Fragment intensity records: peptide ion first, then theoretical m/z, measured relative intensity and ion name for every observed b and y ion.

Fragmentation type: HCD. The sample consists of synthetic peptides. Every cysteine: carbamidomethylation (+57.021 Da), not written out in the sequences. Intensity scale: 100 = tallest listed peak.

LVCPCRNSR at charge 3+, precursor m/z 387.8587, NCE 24
213.1598[4.0] = b2
395.1928[18.0] = y6^2
475.2082[100.0] = y7^2
524.7424[37.0] = y8^2

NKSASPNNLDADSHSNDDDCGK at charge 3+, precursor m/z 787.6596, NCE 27
243.1452[24.0] = b2
330.1772[15.0] = b3
364.1649[26.0] = y3
401.2143[12.0] = b4
479.1919[14.0] = y4
488.2463[15.0] = b5
524.1934[12.0] = y9^2
567.7095[15.0] = y10^2
594.2188[8.0] = y5
660.7415[15.0] = y12^2
823.2887[10.0] = y7
831.8185[13.0] = y15^2
910.3207[29.0] = y8
937.3663[92.0] = y17^2
980.8823[55.0] = y18^2
1016.4009[39.0] = y19^2
1059.9169[100.0] = y20^2
1134.4116[12.0] = y10
1249.4386[12.0] = y11
1320.4757[13.0] = y12
1435.5027[14.0] = y13

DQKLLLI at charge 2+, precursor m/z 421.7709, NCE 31
132.1019[100.0] = y1
244.0928[26.0] = b2
245.1860[25.0] = y2
372.1878[20.0] = b3
485.2718[84.0] = b4
598.3559[81.0] = b5
599.4490[16.0] = y5
711.4399[20.0] = b6

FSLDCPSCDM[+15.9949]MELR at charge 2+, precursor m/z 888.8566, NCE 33
175.1190[18.4] = y1
235.1077[37.7] = b2
288.2030[24.5] = y2
348.1918[4.1] = b3
417.2456[7.1] = y3
463.2187[27.5] = b4
485.6932[2.0] = y7^2
529.2092[2.0] = y8^2
548.2861[8.2] = y4
577.7356[41.8] = y9^2
623.2494[5.1] = b5
657.7509[20.4] = y10^2
695.3215[15.3] = y5
810.3484[11.2] = y6
970.3791[12.2] = y7
1057.4111[19.4] = y8
1154.4639[100.0] = y9
1314.4945[21.4] = y10
1429.5215[17.3] = y11
1542.6056[2.0] = y12

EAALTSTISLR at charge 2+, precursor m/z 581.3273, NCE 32
175.1190[7.0] = y1
201.0870[26.0] = b2
272.1241[38.0] = b3
288.2030[3.0] = y2
375.2350[15.0] = y3
385.2082[5.0] = b4
486.2558[2.0] = b5
488.3191[11.0] = y4
589.3668[19.0] = y5
676.3988[61.0] = y6
777.4465[100.0] = y7
787.4196[1.0] = b8
890.5306[24.0] = y8
961.5677[19.0] = y9

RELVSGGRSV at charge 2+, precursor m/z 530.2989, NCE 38
118.0863[24.0] = y1
205.1183[61.0] = y2
286.1510[28.0] = b2
293.1714[1.0] = b5^2
350.1928[1.0] = b7^2
361.2194[4.0] = y3
399.2350[24.0] = b3
418.2408[5.0] = y4
428.2434[100.0] = b8^2
471.7594[43.0] = b9^2
475.2623[20.0] = y5
498.3035[54.0] = b4
562.2944[69.0] = y6
585.3355[29.0] = b5
642.3569[24.0] = b6
661.3628[43.0] = y7
699.3784[46.0] = b7
774.4468[60.0] = y8
855.4796[1.0] = b8
903.4894[43.0] = y9

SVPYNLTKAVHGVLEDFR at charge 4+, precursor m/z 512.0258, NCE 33
175.1190[8.0] = y1
187.1077[25.0] = b2
322.1874[100.0] = y2
340.1741[1.0] = y5^2
437.2143[13.0] = y3
486.7485[12.0] = y8^2
536.2827[3.0] = y9^2
566.2569[14.0] = y4
571.8013[6.0] = y10^2
587.9810[5.0] = y15^3
620.3318[25.0] = y16^3
635.8488[10.0] = y11^2
679.3409[26.0] = y5
686.3726[13.0] = y12^2
742.9146[10.0] = y13^2
778.4094[8.0] = y6
799.9361[24.0] = y14^2
835.4308[42.0] = y7
881.4678[18.0] = y15^2
972.4897[21.0] = y8
1071.5582[9.0] = y9
1142.5953[8.0] = y10
1270.6902[2.0] = y11
1371.7379[2.0] = y12